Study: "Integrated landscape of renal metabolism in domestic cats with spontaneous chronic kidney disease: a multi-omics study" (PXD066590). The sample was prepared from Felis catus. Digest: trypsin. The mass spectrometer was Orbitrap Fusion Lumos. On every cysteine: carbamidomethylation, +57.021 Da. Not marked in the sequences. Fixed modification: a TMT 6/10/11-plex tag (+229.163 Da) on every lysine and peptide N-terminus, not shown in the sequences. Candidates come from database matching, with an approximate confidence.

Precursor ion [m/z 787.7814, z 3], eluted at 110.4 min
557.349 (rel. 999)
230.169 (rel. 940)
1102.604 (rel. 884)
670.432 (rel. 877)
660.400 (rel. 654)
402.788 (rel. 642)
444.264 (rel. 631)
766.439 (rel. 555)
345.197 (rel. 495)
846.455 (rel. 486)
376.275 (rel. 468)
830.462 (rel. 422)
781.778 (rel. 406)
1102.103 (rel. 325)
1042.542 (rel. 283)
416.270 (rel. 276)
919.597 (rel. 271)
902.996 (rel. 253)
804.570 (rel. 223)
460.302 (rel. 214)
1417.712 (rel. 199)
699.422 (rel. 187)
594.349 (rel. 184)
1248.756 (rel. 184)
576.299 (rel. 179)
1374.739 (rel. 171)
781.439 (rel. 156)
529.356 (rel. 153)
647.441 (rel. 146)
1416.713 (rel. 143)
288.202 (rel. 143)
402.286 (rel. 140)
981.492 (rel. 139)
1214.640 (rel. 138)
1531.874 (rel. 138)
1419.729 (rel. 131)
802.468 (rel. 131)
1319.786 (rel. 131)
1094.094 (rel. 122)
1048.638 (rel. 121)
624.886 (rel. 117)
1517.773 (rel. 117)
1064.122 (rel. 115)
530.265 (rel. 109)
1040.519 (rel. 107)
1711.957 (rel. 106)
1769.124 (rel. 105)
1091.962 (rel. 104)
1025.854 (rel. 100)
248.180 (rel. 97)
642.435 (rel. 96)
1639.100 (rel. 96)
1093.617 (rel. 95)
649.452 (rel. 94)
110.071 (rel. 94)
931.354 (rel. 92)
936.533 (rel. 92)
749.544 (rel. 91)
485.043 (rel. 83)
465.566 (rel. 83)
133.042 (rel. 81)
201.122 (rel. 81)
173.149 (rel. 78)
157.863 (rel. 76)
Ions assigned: b3 (557.349); tag ion (230.169); b4 (670.432); y8^2+ (660.400); y3^2+ (402.788); b2 (444.264); y10^2+ (766.439); b1 (345.197); y11^2+ (846.455); y1 (376.275); b5 (830.462); parent-18^3+ (781.778); b7 (1042.542); a2 (416.270); y4 (919.597); y12^2+ (902.996); y3 (804.570); y4^2+ (460.302); y7 (1248.756); a3 (529.356); y10 (1531.874); a5 (802.468); y8 (1319.786); y5 (1048.638); y7^2+ (624.886); a4 (642.435); imm. C(cam) (133.042); internal-SL (201.122)
Call: DVLICPDASLEDAKK (99%)
Modified residues: only the fixed ones; Calculated monoisotopic mass: 2360.3230 Da; Intensity explained: 66%; Backbone bonds with an ion: 11 of 14; Source protein: DJ-1/PfpI domain-containing protein (PARK7, A0ABI7ZWL6); Position in protein: 49-63; Protein's organism: Felis catus; Neutral mass: 2360.322 Da; Order taken from the database: P6-D7, S9-L10, A13-K14